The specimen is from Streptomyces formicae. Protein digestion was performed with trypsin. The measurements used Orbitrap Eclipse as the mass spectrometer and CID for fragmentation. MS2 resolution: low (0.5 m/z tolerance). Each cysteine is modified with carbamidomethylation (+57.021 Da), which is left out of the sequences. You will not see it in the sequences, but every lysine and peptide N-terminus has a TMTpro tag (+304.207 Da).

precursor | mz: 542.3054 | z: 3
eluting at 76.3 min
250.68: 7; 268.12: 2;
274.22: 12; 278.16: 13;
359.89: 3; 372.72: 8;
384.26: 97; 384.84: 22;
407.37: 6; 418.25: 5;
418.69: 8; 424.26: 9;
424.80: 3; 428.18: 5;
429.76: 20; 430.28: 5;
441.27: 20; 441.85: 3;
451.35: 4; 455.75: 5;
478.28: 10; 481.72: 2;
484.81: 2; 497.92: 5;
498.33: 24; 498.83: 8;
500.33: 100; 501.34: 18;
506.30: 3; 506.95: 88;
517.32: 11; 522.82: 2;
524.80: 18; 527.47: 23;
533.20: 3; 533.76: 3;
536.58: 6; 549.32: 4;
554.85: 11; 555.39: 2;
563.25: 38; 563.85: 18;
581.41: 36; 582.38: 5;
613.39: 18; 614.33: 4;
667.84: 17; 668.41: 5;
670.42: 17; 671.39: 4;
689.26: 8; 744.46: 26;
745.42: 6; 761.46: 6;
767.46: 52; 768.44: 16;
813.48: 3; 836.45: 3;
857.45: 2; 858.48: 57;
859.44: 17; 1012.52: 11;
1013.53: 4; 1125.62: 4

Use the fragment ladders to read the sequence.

Given a precursor m/z of 542.3054 and a charge of 3+, the neutral mass equals 1623.894 Da.

y series (read from the C-terminus; start 19.018, water plus a proton):
y2 274.22: +255.20 = a gap that could be R + V
y4 500.33: +226.11 = a gap that could be E + P, or L/I + L/I
y5 613.39: +113.06 = L/I
y6 670.42: +57.03 = G
y7 767.46: +97.04 = P
Interval from the last y ion to the full peptide (MH+): 857.44 = a gap, not read here

Starting from a proton (1.007), the b series reads from the N-terminus:
b1 418.25: +417.24 = L/I with the terminal +304.21
b2 581.41: +163.16 = Y
b3 744.46: +163.05 = Y
b4 858.48: +114.02 = N
b6 1012.52: +154.04 = a gap that could be G + P
b7 1125.62: +113.10 = L/I

Sequence with mass gaps: LYYNPGL(226.11 Da)(255.20 Da). Any L could be I.

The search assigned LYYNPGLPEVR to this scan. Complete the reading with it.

226.11 = PE (calculated 226.095)
255.20 = VR (calculated 255.170)
Total: 1623.895 Da calculated, 1623.894 Da from the precursor.

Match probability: 0.99
Ion assignments:
  250.68 y4++
  274.22 y2+
  372.72 b3++
  384.26 y7++
  418.25 b1+
  429.76 b4++
  441.27 y8++
  478.28 b5++
  497.92 b6-H2O++
  500.33 y4+
  501.34 y4+ isotope
  506.95 b6++
  522.82 y9++
  563.25 b7++
  581.41 b2+
  582.38 b2+ isotope
  613.39 y5+
  614.33 y5+ isotope
  667.84 b9-H2O++ or b9-NH3++
  670.42 y6+
  671.39 y6+ isotope
  744.46 b3+
  745.42 b3+ isotope
  767.46 y7+
  768.44 y7+ isotope
  858.48 b4+
  859.44 b4+ isotope
  1012.52 b6+
  1013.53 b6+ isotope
  1125.62 b7+